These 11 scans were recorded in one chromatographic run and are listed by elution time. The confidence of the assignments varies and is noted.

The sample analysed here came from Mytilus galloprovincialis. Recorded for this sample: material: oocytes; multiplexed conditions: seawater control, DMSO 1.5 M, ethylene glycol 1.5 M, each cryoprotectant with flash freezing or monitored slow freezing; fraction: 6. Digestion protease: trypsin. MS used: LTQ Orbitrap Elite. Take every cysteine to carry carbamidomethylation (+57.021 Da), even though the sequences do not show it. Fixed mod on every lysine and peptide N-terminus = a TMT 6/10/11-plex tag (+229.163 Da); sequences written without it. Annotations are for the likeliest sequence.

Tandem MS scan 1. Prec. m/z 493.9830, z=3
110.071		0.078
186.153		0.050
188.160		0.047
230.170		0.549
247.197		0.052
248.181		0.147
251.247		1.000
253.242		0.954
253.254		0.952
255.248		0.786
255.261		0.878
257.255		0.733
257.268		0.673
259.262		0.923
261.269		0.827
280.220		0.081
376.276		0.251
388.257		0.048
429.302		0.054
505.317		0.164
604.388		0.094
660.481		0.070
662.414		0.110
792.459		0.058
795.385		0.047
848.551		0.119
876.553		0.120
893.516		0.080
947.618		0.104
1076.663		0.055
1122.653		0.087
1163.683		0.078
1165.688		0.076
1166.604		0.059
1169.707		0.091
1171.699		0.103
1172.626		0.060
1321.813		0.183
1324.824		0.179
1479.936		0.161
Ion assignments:
376.276 y1 +K
505.317 y2 +E
604.388 y3 +V
792.459 y5 +ST
893.516 y6 +T
388.257 b3(2+) +KTS
876.553 b4 +T
660.481 a2
1479.936 precursor
230.170 intact tag
Top candidate: KTSTVEK, very likely

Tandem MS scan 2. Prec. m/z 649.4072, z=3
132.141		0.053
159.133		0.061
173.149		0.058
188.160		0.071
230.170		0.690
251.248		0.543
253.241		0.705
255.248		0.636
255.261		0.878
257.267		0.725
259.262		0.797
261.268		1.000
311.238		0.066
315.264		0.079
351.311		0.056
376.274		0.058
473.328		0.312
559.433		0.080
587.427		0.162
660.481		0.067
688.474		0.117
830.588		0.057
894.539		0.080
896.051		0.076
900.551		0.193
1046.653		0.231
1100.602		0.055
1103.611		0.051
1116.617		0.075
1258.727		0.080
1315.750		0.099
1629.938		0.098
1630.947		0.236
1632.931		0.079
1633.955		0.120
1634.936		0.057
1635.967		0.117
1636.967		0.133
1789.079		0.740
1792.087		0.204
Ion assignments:
376.274 y1 +K
473.328 y2 +P
830.588 y3 +K
1046.653 y5 +SE
1258.727 y7 +PD
587.427 b1 +K
688.474 b2 +T
900.551 b4 +PD
1116.617 b6 +SE
559.433 a1
660.481 a2
230.170 intact tag
Top candidate: KTPDSEKPK, very likely

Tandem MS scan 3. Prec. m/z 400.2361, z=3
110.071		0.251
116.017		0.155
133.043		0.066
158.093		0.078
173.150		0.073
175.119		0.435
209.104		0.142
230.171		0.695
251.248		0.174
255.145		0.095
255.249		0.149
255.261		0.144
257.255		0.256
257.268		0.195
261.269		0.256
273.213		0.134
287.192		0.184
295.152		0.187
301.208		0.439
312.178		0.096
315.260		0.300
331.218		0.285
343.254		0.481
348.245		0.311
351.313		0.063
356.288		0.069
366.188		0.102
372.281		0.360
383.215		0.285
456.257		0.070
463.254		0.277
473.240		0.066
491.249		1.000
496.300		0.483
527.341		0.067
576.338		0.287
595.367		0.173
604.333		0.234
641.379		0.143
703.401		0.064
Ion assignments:
175.119 y1 +R
312.178 y2 +H
383.215 y3 +A
496.300 y4 +I
595.367 y5 +V
331.218 b1 +T
491.249 b2 +C
604.333 b3 +I
703.401 b4 +V
158.093 y1-NH3
295.152 y2-NH3
366.188 y3-NH3
473.240 b2-H2O
463.254 a2
576.338 a3
209.104 int. AH
110.071 imm H
133.043 imm C(cam)
230.171 intact tag
Top candidate: TCIVIAHR, likely; or TCLVIAHR, long shot
The I/L forms fit the peaks equally well.

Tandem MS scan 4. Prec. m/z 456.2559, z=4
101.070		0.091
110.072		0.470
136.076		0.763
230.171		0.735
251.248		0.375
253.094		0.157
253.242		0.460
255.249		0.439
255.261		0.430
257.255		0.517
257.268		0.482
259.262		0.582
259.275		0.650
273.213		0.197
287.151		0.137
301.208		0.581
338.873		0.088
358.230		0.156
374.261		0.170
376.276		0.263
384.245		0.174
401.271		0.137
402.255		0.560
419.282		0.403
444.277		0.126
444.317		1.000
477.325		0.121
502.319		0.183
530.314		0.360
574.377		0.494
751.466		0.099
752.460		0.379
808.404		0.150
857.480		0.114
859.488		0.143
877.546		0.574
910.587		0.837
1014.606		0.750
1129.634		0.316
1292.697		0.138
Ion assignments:
376.276 y1 +K
477.325 y2 +T
574.377 y3 +P
877.546 y5 +FR
1014.606 y6 +H
338.873 y6(3+)
1129.634 y7 +D
1292.697 y8 +Y
301.208 b1 +A
402.255 b2 +T
530.314 b3 +Q
808.404 b5 +YD
384.245 b2-H2O
273.213 a1
374.261 a2
502.319 a3
253.094 int. DH
101.070 imm Q
110.072 imm H
136.076 imm Y
230.171 intact tag
Top candidate: ATQYDHFRPTK, near certain

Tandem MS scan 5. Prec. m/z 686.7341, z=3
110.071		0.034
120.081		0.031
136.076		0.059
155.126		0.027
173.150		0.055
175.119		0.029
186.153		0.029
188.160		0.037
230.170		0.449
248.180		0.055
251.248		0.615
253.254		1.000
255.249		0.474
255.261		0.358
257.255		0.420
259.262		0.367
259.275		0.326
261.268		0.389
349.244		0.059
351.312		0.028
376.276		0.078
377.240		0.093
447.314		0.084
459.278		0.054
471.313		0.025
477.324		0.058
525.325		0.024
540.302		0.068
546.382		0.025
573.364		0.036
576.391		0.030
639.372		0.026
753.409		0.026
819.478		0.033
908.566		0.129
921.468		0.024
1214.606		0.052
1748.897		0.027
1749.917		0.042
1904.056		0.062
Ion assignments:
376.276 y1 +K
477.324 y2 +T
576.391 y3 +V
819.478 y5 +EN
377.240 b1 +F
540.302 b2 +Y
639.372 b3 +V
753.409 b4 +N
349.244 a1
120.081 imm F
136.076 imm Y
230.170 intact tag
Top candidate: FYVNKEENVTK, very likely

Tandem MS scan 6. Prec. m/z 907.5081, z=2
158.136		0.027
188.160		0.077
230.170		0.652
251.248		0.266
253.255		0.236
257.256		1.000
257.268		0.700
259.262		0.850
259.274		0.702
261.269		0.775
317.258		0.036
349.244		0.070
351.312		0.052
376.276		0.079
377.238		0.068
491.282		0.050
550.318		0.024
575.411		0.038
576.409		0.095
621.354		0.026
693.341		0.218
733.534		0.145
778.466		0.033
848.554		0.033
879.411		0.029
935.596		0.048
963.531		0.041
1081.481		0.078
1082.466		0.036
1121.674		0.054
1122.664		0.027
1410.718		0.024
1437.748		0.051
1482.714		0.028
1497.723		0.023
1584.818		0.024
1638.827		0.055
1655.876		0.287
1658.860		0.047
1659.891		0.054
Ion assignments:
376.276 y1 +K
733.534 y2 +K
848.554 y3 +D
935.596 y4 +S
1121.674 y5 +W
377.238 b1 +F
491.282 b2 +N
693.341 b4 +SD
879.411 b5 +W
1081.481 b7 +SD
349.244 a1
550.318 a3
230.170 intact tag
Top candidate: FNSDWSDKK, very likely

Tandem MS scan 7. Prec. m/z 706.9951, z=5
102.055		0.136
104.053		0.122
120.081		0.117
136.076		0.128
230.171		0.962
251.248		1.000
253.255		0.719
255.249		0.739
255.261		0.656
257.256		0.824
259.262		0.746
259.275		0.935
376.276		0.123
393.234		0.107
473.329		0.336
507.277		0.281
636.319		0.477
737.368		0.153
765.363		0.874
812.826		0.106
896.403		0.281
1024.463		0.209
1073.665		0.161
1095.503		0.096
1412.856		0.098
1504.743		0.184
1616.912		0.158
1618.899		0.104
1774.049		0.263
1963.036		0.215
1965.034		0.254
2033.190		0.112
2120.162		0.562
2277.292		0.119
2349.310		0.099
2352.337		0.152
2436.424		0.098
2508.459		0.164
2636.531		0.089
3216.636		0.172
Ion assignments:
376.276 y1 +K
473.329 y2 +P
1073.665 y5 +ENK
1774.049 y9
812.826 y13(3+)
393.234 b1 +Y
507.277 b2 +N
636.319 b3 +E
765.363 b4 +E
896.403 b5 +M
1024.463 b6 +Q
1095.503 b7 +A
737.368 a4
102.055 imm E
104.053 imm M
120.081 imm F
136.076 imm Y
230.171 intact tag
Top candidate: YNEEMQAFTGKPMKDENKPK, near certain

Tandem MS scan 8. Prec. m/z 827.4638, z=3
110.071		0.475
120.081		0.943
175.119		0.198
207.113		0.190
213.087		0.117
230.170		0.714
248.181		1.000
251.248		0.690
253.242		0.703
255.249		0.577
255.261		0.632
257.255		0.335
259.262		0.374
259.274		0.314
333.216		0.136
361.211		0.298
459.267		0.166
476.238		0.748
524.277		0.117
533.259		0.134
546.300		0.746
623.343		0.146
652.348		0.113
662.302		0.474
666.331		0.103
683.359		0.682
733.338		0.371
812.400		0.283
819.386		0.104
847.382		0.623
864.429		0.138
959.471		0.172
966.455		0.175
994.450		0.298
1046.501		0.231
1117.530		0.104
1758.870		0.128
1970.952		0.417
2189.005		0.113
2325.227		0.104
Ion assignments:
361.211 b1 +M
524.277 b2 +Y
623.343 b3 +V
333.216 a1
120.081 imm F
230.170 intact tag
Top candidate: MYVVTTDFKFDGELK, toss-up

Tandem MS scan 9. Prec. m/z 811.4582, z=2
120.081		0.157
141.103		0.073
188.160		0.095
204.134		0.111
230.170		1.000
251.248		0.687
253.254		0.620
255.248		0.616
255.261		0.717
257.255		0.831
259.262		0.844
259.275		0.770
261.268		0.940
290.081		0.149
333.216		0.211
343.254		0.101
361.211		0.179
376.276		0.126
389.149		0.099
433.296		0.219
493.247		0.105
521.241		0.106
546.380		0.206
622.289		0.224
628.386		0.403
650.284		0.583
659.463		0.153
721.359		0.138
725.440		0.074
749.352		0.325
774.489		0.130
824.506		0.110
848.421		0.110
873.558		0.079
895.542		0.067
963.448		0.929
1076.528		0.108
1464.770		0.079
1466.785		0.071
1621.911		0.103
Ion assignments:
376.276 y1 +K
433.296 y2 +G
546.380 y3 +L
659.463 y4 +I
774.489 y5 +D
873.558 y6 +V
361.211 b1 +M
521.241 b2 +C
650.284 b3 +E
749.352 b4 +V
848.421 b5 +V
963.448 b6 +D
1076.528 b7 +I
333.216 a1
493.247 a2
622.289 a3
721.359 a4
1621.911 precursor
389.149 int. CEV
230.170 intact tag
Top candidate: MCEVVDILGK, near certain

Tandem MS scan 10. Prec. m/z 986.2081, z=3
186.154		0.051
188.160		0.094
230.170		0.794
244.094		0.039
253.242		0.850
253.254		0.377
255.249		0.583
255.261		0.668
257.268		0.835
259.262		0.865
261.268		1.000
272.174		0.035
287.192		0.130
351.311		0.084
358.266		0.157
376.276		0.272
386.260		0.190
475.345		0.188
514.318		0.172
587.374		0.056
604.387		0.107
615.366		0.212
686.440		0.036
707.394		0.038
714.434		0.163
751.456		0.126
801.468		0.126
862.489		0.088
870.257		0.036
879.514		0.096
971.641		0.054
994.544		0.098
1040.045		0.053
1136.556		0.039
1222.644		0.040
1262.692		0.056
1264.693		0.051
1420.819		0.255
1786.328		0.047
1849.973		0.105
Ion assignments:
376.276 y1 +K
475.345 y2 +V
604.387 y3 +E
751.456 y4 +F
879.514 y5 +Q
994.544 y6 +D
287.192 b1 +G
386.260 b2 +V
514.318 b3 +Q
615.366 b4 +T
714.434 b5 +V
801.468 b6 +S
1420.819 b9 +FKD
1849.973 b12 +WEN
862.489 y5-NH3
358.266 a2
587.374 a4
686.440 a5
707.394 int. SFKD
230.170 intact tag
Top candidate: GVQTVSFKDWENIDQFEVK, near certain

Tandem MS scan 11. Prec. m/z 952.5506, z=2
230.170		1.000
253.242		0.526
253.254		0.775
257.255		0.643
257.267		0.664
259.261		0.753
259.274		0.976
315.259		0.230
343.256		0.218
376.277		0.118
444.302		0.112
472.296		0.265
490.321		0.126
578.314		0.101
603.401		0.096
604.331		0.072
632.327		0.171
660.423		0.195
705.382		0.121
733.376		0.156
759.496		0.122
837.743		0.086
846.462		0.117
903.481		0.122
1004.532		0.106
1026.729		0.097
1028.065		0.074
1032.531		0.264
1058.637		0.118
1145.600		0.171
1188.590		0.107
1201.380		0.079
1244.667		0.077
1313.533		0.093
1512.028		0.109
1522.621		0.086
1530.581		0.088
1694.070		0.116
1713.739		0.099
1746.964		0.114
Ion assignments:
376.277 y1 +K
490.321 y3 +GG
603.401 y4 +L
660.423 y5 +G
759.496 y6 +V
1058.637 y9 +GEI
343.256 b1 +L
472.296 b2 +E
632.327 b3 +C
733.376 b4 +T
846.462 b5 +L
903.481 b6 +G
1032.531 b7 +E
1145.600 b8 +I
1244.667 b9 +V
315.259 a1
444.302 a2
604.331 a3
705.382 a4
1004.532 a7
230.170 intact tag
Top candidate: LECTLGEIVGLGGK, near certain